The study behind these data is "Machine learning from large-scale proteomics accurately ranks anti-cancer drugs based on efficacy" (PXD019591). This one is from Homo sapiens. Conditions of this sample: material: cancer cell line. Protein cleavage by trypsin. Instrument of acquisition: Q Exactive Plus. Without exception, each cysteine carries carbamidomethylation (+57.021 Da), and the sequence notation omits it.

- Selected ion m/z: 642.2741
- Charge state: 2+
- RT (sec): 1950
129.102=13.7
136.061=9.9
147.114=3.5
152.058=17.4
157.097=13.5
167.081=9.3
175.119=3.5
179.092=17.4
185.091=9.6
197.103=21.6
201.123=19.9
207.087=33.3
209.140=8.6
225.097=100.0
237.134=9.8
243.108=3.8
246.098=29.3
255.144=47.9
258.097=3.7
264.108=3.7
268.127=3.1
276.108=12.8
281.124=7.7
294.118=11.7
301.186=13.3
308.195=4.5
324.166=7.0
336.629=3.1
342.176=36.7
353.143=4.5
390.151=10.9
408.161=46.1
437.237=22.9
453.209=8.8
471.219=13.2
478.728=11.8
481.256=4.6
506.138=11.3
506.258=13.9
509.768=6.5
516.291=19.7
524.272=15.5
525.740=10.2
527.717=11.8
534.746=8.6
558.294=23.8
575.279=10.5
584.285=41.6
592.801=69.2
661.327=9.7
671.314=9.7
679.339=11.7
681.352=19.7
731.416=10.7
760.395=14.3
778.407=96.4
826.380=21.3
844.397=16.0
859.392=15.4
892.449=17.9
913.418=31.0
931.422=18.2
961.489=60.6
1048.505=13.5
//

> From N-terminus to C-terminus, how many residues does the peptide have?
11 residues.

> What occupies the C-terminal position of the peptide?
Valine, i.e. V.

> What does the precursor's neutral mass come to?
M = (m/z − 1.00728) × 2 = 1282.534 Da.

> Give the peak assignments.
y2 at 255.144, y3 at 342.176, y4 at 471.219, y6 at 681.352, y7 at 778.407, y8 at 892.449, b2 at 225.097, b4 at 506.138, y2-H2O at 237.134, y3-H2O at 324.166, y4-H2O at 453.209, y7-H2O at 760.395, y10-H3PO4 at 1048.505, b2-H2O at 207.087, b3-H3PO4 at 294.118, b4-H3PO4 at 408.161, b8-H3PO4 at 844.397, b9-H3PO4 at 931.422, b10-H3PO4(2+) at 534.746, a2 at 197.103, int(PPL) at 308.195, int(PPLE) at 437.237, int(PPLES) at 524.272, int(PPLESH) at 661.327

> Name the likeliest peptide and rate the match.
HSS(ph)NPPLESHV (confidence 90%) or HS(ph)SNPPLESHV (confidence 5%)
Positional isomers that this scan does not fully resolve.

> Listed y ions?
y2, y3, y4, y6, y7 and y8.

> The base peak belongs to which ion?
Peak m/z 225.097 -> b2: the first 2 residues (HS), charge 1+.

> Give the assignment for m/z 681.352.
The peak at m/z 681.352 is the ion y6, which here means the last 6 residues (PLESHV), charge 1+.